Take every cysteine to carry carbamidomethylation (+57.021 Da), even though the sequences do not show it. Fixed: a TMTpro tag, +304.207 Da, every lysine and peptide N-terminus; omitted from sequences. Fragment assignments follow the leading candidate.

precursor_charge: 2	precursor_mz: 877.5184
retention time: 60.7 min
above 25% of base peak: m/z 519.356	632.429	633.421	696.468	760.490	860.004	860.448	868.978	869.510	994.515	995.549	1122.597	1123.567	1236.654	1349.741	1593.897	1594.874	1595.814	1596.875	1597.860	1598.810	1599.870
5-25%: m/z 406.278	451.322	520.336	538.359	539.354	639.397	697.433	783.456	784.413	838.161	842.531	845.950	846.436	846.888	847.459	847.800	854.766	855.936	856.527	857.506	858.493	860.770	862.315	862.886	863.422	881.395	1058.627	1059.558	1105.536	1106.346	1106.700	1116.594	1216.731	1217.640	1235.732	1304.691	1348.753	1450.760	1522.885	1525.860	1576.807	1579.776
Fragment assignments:
406.278: b1
451.322: y1
519.356: b2
520.336: y2-H2O
538.359: y2
539.354: y2 iso1
632.429: b3
639.397: y3
760.490: b4
783.456: y5
856.527: b5-H2O
857.506: b5-NH3
868.978: precursor-NH3^2
994.515: y7
1058.627: b7
1122.597: y8
1216.731: b9
1217.640: y9-H2O
1235.732: y9
1348.753: y10
Ranked matches:
#1 TLLQNPSGTSK | very high, 99%
Molecular formula: C64[13C]14H134N16[15N]4O24
Mass error: -0.5 ppm
Intensity explained: 32%
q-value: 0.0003
Organism: Streptomyces formicae
Measured neutral mass: 1753.022 Da
Order not fixed by the main ion series: N5-P6

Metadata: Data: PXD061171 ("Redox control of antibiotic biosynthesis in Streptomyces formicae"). The sample derives from Streptomyces formicae. The digest was prepared with trypsin. Mass spectrometer: Orbitrap Eclipse. Fragmentation method: CID.